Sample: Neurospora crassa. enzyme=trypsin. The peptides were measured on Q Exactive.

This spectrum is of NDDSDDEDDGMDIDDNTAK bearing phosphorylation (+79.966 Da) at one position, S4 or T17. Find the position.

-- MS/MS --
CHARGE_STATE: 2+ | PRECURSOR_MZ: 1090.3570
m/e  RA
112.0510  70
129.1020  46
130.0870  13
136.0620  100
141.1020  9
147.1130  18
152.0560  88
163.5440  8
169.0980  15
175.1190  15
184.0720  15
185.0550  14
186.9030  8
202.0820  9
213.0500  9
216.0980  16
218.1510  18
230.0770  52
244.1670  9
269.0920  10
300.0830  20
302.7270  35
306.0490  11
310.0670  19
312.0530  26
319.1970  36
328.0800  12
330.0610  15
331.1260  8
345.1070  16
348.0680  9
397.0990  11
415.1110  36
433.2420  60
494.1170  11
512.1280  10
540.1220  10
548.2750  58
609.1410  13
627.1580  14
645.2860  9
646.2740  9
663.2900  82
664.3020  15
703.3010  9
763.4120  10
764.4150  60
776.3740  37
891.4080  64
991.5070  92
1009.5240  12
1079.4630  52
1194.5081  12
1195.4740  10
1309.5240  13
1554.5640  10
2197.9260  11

The fragment evidence, y4 at 433.2420, y6 at 663.2900 and y8 at 891.4080, agrees with S4 but not with T17. Localized to S4: NDDS(ph)DDEDDGMDIDDNTAK.

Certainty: 0.99
Matched peaks: 129.1020 is y1-18 | 130.0870 is y1-17 | 147.1130 is y1 | 202.0820 is a2 | 213.0500 is b2-17 | 218.1510 is y2 | 230.0770 is b2 | 319.1970 is y3 | 328.0800 is b3-17 | 331.1260 is int. DNT | 345.1070 is b3 | 433.2420 is y4 | 548.2750 is y5 | 645.2860 is y6-18 | 646.2740 is y6-17 | 663.2900 is y6 | 776.3740 is y7 | 891.4080 is y8 | 1079.4630 is y10 | 1194.5081 is y11 | 1309.5240 is y12